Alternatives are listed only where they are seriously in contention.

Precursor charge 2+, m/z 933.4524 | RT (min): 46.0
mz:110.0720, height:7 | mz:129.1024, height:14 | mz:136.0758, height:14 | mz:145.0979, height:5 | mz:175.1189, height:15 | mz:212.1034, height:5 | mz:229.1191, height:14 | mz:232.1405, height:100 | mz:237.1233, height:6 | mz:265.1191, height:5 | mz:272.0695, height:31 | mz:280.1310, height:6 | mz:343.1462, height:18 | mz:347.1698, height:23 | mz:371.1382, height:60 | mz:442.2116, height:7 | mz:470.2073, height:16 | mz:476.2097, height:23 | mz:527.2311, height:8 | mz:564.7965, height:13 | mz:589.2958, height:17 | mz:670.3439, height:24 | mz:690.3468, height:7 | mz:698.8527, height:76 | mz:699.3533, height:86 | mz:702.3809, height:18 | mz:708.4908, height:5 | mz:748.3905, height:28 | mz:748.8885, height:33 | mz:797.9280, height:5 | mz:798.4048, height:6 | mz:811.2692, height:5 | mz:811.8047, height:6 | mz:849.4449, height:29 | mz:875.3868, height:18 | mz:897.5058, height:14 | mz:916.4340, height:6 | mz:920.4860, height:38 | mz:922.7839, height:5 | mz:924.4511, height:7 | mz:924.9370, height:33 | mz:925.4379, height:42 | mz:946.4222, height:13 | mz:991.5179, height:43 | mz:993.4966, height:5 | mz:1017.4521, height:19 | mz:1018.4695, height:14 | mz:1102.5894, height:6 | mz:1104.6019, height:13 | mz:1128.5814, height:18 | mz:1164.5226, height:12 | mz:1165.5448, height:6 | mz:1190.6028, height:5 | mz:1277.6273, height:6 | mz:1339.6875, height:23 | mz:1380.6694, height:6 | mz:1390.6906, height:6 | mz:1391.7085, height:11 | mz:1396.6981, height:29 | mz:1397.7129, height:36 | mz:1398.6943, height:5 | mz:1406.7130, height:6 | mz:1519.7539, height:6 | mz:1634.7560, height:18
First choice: [Gln->pyro-Glu]-QC[Carbamidomethyl]VVGPNHAAFLLEDGR
Confidence: almost certain, 99%
Chemical formula: C81H124N24O25S | Bonds covered: 14 of 16 | Source protein: E3 ubiquitin-protein ligase UBR5 (UBR5, O95071) | Residues: 50-66 | Precursor neutral mass: 1864.890 Da
Labelled peaks:
mz:110.0720, height:7, label:imm(H) | mz:129.1024, height:14, label:? | mz:136.0758, height:14, label:? | mz:145.0979, height:5, label:? | mz:175.1189, height:15, label:y1 | mz:212.1034, height:5, label:internal-PN | mz:229.1191, height:14, label:? | mz:232.1405, height:100, label:y2 | mz:237.1233, height:6, label:? | mz:265.1191, height:5, label:? | mz:272.0695, height:31, label:b2 | mz:280.1310, height:6, label:? | mz:343.1462, height:18, label:a3 | mz:347.1698, height:23, label:y3 | mz:371.1382, height:60, label:b3 | mz:442.2116, height:7, label:a4 | mz:470.2073, height:16, label:b4 | mz:476.2097, height:23, label:y4 | mz:527.2311, height:8, label:b5 | mz:564.7965, height:13, label:y10++ | mz:589.2958, height:17, label:y5 | mz:670.3439, height:24, label:y12++ | mz:690.3468, height:7, label:y13-NH3++ | mz:698.8527, height:76, label:y13++ | mz:699.3533, height:86, label:y13++ M+1 | mz:702.3809, height:18, label:y6 | mz:708.4908, height:5, label:? | mz:748.3905, height:28, label:y14++ | mz:748.8885, height:33, label:y14++ M+1 | mz:797.9280, height:5, label:y15++ | mz:798.4048, height:6, label:? | mz:811.2692, height:5, label:? | mz:811.8047, height:6, label:? | mz:849.4449, height:29, label:y7 | mz:875.3868, height:18, label:b8 | mz:897.5058, height:14, label:? | mz:916.4340, height:6, label:? | mz:920.4860, height:38, label:y8 | mz:922.7839, height:5, label:? | mz:924.4511, height:7, label:parent-H2O++ | mz:924.9370, height:33, label:parent-NH3++ | mz:925.4379, height:42, label:parent-NH3++ M+1 | mz:946.4222, height:13, label:b9 | mz:991.5179, height:43, label:y9 | mz:993.4966, height:5, label:? | mz:1017.4521, height:19, label:b10 | mz:1018.4695, height:14, label:? | mz:1102.5894, height:6, label:? | mz:1104.6019, height:13, label:? | mz:1128.5814, height:18, label:y10 | mz:1164.5226, height:12, label:b11 | mz:1165.5448, height:6, label:? | mz:1190.6028, height:5, label:? | mz:1277.6273, height:6, label:b12 | mz:1339.6875, height:23, label:y12 | mz:1380.6694, height:6, label:? | mz:1390.6906, height:6, label:b13 | mz:1391.7085, height:11, label:? | mz:1396.6981, height:29, label:y13 | mz:1397.7129, height:36, label:y13 M+1 | mz:1398.6943, height:5, label:? | mz:1406.7130, height:6, label:? | mz:1519.7539, height:6, label:b14 | mz:1634.7560, height:18, label:b15

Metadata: The sample was sourced from Homo sapiens. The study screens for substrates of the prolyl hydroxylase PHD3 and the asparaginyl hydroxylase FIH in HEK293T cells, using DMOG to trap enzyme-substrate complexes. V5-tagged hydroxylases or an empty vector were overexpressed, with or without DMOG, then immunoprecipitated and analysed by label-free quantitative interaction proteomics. Experimental condition: strain: HEK293T; medium: DMEM with 10% fetal calf serum and 2 mM glutamine; method: Q Exactive, HCD, label-free. Proteins were proteolysed with trypsin. Fragmentation was carried out by HCD.